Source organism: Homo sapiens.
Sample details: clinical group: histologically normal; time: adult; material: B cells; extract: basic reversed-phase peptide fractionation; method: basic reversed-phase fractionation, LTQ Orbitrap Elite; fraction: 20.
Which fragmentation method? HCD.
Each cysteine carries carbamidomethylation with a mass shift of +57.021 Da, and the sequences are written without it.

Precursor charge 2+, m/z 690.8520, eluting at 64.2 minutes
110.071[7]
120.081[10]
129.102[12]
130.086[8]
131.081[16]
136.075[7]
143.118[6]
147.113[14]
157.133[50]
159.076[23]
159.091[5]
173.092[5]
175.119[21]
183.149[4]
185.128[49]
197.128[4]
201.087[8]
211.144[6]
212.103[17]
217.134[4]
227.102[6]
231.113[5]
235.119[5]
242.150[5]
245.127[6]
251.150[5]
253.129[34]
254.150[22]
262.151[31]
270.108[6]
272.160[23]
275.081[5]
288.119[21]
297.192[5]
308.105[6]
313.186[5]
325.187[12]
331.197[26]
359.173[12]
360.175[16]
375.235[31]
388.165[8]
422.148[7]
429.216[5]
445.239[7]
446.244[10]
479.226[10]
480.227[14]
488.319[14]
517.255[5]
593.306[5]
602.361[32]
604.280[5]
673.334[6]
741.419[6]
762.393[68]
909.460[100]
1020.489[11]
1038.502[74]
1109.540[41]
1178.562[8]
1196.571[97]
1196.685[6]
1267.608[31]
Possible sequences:
1. LASAEFCNILSR 0.99
Molecular formula: C59H97N17O19S
Theoretical neutral mass: 1379.6867 Da
Share of listed intensity explained: 74%
Cleavages seen: 11 of 11
Species: Homo sapiens
Ion assignments:
110.071[7] = ?
120.081[10] = Imm-F
129.102[12] = ?
130.086[8] = ?
131.081[16] = int(AS-CO)
136.075[7] = ?
143.118[6] = ?
147.113[14] = ?
157.133[50] = a2
159.076[23] = int(AS)
159.091[5] = ?
173.092[5] = int(AE-CO)
175.119[21] = y1
183.149[4] = ?
185.128[49] = b2
197.128[4] = ?
201.087[8] = int(AE)
211.144[6] = ?
212.103[17] = ?
217.134[4] = ?
227.102[6] = ?
231.113[5] = ?
235.119[5] = ?
242.150[5] = ?
245.127[6] = y2-NH3
251.150[5] = ?
253.129[34] = ?
254.150[22] = b3-H2O
262.151[31] = y2
270.108[6] = int(SAE-H2O)
272.160[23] = b3
275.081[5] = int(CN)
288.119[21] = int(SAE)
297.192[5] = ?
308.105[6] = int(FC)
313.186[5] = ?
325.187[12] = b4-H2O
331.197[26] = ?
359.173[12] = ?
360.175[16] = ?
375.235[31] = y3
388.165[8] = int(CNI)
422.148[7] = int(FCN)
429.216[5] = ?
445.239[7] = ?
446.244[10] = ?
479.226[10] = ?
480.227[14] = ?
488.319[14] = y4
517.255[5] = ?
593.306[5] = ?
602.361[32] = y5
604.280[5] = ?
673.334[6] = ?
741.419[6] = ?
762.393[68] = y6
909.460[100] = y7
1020.489[11] = y8-H2O
1038.502[74] = y8
1109.540[41] = y9
1178.562[8] = y10-H2O
1196.571[97] = y10
1196.685[6] = ?
1267.608[31] = y11